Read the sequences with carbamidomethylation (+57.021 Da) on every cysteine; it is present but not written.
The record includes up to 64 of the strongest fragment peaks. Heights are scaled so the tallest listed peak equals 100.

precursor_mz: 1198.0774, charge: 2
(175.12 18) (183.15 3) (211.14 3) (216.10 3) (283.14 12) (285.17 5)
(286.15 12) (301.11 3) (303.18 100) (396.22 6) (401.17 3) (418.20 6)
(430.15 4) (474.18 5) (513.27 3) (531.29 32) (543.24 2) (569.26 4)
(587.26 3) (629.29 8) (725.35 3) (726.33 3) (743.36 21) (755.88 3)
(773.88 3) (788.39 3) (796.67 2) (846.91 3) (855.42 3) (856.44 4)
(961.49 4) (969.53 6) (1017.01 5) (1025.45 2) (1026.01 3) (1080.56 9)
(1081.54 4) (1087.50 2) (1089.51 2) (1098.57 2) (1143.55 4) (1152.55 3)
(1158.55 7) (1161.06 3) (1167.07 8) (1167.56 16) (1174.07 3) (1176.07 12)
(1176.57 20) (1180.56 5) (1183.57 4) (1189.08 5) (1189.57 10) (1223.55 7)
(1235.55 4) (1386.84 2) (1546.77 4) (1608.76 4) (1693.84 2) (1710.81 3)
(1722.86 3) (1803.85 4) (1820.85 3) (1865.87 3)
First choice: NTEELVYPLLSEIIPDLDQR + a calcium ion in place of two protons (+37.947 Da) (site open)
Match confidence: very likely, 90%
Taxon: Flavobacterium johnsoniae
Explained peaks:
ion	m/z
y1	175.12
int PL-CO	183.15
int PL	211.14
b2	216.10
y2-H2O	285.17
y2-NH3	286.15
y2	303.18
y3-NH3	401.17
y3	418.20
b4	474.18
y4-H2O	513.27
y4	531.29
b5-H2O	569.26
b5	587.26
y5-NH3	629.29
y6-H2O	725.35
y6-NH3	726.33
y6	743.36
y13++	773.88
y14-NH3++	846.91
y14++	855.42
y7	856.44
y16++	961.49
y8	969.53
y17-H2O++	1017.01
y17++	1026.01
p-H2O++	1189.08
p-NH3++	1189.57
y10	1223.55
y13	1546.77

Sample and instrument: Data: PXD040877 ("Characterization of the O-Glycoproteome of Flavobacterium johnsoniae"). Organism: Flavobacterium johnsoniae UW101. The protein sample was treated with trypsin for digestion. Tandem mass spectra were obtained on Orbitrap Fusion Lumos.